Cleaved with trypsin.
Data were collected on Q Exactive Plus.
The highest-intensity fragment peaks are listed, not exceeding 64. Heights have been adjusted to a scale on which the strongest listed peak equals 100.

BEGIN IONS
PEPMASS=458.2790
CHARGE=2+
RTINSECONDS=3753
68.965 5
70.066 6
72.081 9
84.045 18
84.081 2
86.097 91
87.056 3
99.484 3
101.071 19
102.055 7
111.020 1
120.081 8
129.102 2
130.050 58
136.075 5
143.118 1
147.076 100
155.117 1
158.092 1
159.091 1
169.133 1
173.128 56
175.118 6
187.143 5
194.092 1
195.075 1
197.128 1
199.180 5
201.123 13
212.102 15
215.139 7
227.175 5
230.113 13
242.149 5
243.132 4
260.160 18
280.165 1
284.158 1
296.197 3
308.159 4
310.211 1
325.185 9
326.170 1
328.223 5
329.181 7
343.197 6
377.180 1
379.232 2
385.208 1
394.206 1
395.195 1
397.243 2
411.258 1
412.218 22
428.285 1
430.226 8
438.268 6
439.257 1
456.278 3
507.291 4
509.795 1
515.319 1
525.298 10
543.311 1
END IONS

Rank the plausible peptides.
#1 SIQTILLQ - 99%

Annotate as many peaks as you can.
84.045 is immonium Q-NH3, 86.097 is immonium L/I, 101.071 is immonium Q, 130.050 is y1-NH3, 147.076 is y1, 173.128 is a2, 187.143 is TI-CO internal, 197.128 is TI-H2O internal, 199.180 is IL-CO internal, 201.123 is b2, 212.102 is QT-H2O internal, 215.139 is TI internal, 227.175 is IL internal, 230.113 is QT internal, 242.149 is y2-H2O, 243.132 is y2-NH3, 260.160 is y2, 310.211 is TIL-H2O internal, 325.185 is IQT-H2O internal, 328.223 is TIL internal, 329.181 is b3, 343.197 is IQT internal, 412.218 is b4-H2O, 430.226 is b4, 456.278 is IQTI internal, 515.319 is a5, 525.298 is b5-H2O, 543.311 is b5

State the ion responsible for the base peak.
m/z 147.076, ion y1, the last residue (Q), charge 1+.